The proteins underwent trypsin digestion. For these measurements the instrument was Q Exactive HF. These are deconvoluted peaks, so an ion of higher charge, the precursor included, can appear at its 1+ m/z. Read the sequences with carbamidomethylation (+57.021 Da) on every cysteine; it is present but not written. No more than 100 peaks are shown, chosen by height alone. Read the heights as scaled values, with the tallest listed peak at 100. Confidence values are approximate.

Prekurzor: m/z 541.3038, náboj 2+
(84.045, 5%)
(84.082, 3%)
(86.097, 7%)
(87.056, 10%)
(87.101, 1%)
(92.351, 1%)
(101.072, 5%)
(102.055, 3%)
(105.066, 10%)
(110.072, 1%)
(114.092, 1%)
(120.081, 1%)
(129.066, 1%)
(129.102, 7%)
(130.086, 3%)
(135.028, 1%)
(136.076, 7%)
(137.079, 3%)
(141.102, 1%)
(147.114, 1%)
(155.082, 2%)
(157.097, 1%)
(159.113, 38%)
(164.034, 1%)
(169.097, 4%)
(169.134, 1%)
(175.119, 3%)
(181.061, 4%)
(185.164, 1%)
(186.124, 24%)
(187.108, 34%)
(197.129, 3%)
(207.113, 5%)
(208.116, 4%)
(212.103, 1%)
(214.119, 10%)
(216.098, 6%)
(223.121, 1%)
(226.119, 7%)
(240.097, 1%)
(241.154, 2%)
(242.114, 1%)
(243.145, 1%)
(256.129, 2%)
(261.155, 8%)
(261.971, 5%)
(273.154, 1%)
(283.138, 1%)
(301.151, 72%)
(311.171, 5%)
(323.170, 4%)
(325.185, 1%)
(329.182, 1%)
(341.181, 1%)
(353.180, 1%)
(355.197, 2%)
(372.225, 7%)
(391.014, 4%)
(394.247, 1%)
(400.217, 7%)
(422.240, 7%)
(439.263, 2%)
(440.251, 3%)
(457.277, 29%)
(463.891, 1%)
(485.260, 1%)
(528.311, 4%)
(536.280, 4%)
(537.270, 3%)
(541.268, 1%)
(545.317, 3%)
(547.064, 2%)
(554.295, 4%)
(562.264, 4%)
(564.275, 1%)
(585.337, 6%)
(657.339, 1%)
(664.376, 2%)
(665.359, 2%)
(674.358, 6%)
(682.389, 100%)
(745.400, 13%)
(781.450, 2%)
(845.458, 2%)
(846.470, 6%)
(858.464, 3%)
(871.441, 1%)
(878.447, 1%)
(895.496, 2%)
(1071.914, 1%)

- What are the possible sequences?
  SVNVPGAPVNK, 99%

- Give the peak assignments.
  immonium K-NH3	84.082
immonium N	87.056
int. GA-CO	101.072
int. GA	129.066
y1-H2O+	129.102
y1-NH3+	130.086
y1+	147.114
int. PG	155.082
a2+	159.113
b2-H2O+	169.097
int. VP-CO	169.134
int. VN-CO	186.124
b2+	187.108
int. VP	197.129
int. VN	214.119
int. PGA	226.119
y2-H2O+	243.145
y2+	261.155
a3+	273.154
b3-H2O+	283.138
b3+	301.151
int. NVP	311.171
int. PGAP	323.170
int. VPGA	325.185
a4+	372.225
b4+	400.217
int. PGAPV	422.240
y4-H2O+	439.263
y4-NH3+	440.251
y4+	457.277
y5+	528.311
b6-H2O+	536.280
b6-NH3+	537.270
b6+	554.295
y6+	585.337
y7-NH3+	665.359
y7+	682.389
y8+	781.450
y9+	895.496

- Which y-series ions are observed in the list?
  y1, y2, y4, y5, y6, y7, y8 and y9.

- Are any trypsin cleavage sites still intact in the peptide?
  Zero missed sites.

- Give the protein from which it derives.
  Uncharacterized protein (BJF96_g1840, A0A2J8DXG3), residues 107 to 117.

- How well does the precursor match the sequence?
  That is an error of +0.3 ppm, since the calculated m/z is 541.3037.